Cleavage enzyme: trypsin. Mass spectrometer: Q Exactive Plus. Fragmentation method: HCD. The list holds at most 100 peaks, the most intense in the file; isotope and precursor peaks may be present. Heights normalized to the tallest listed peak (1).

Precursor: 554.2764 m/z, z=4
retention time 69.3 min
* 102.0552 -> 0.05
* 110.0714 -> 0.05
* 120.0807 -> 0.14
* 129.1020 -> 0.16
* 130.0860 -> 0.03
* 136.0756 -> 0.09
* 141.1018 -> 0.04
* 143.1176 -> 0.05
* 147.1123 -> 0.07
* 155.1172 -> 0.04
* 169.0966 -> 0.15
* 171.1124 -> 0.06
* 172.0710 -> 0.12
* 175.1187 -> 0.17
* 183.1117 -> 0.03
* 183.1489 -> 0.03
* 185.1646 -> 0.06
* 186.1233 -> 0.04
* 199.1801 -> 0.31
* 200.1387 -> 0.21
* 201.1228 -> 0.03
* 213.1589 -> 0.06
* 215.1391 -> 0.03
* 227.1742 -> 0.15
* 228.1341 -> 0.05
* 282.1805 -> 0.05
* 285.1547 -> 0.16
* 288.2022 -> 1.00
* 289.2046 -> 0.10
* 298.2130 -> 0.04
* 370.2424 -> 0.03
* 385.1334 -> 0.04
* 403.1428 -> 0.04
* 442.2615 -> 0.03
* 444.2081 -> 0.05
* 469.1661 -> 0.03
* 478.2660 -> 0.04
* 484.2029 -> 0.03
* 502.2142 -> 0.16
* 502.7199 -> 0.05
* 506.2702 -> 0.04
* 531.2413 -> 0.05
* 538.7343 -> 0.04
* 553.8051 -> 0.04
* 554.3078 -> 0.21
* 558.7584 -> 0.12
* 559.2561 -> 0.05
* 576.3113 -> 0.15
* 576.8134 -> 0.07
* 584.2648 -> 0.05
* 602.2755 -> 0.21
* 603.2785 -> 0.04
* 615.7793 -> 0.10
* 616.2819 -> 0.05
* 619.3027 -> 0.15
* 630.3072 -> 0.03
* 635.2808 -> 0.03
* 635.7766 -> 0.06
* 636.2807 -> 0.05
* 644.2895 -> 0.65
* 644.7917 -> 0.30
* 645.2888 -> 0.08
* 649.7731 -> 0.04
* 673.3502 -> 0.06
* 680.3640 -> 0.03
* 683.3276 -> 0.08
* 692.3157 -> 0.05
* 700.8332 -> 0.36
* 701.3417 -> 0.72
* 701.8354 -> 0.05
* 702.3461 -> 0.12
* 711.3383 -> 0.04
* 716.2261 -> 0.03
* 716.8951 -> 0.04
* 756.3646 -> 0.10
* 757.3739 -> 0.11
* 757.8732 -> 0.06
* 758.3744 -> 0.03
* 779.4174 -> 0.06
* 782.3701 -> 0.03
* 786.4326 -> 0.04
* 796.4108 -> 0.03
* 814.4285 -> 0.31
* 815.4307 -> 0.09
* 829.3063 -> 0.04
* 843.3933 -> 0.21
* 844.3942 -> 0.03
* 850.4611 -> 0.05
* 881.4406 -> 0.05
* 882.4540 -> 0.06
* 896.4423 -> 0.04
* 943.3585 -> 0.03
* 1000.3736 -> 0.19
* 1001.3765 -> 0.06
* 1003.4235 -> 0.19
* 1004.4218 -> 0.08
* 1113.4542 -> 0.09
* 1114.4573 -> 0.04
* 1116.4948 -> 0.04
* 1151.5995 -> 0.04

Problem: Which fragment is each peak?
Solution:
102.0552 imm E
110.0714 imm H
143.1176 internal-AV-CO
171.1124 internal-AV
172.0710 internal-GN
175.1187 y1
183.1117 b2-NH3
185.1646 internal-VI-CO
199.1801 internal-IL-CO
200.1387 b2
213.1589 internal-VI
227.1742 internal-IL
228.1341 internal-NL
285.1547 internal-LGN
288.2022 y2
289.2046 y2 M+1
403.1428 internal-EDSA
444.2081 b4
469.1661 internal-HSED
502.2142 y8++
502.7199 y8++ M+1
531.2413 b5
558.7584 y9++
559.2561 y9++ M+1
584.2648 b6-H2O
602.2755 b6
603.2785 b6 M+1
615.7793 y10++
616.2819 y10++ M+1
619.3027 y5
635.2808 y11-H2O++
635.7766 y11-NH3++
636.2807 y11-NH3++ M+1
644.2895 y11++
644.7917 y11++ M+1
645.2888 y11++ M+2
673.3502 a7
683.3276 b7-H2O
692.3157 y12-NH3++
700.8332 y12++
701.3417 b7
702.3461 b7 M+1
756.3646 y6
757.3739 y13++
757.8732 y13++ M+1
758.3744 y13++ M+2
786.4326 a8
796.4108 b8-H2O
814.4285 b8
815.4307 b8 M+1
843.3933 y7
844.3942 y7 M+1
1003.4235 y8
1004.4218 y8 M+1

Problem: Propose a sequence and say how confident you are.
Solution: AKEDSAVILGNLC(cam)SHSEDIR
ID confidence: 99%
Other possibilities: none close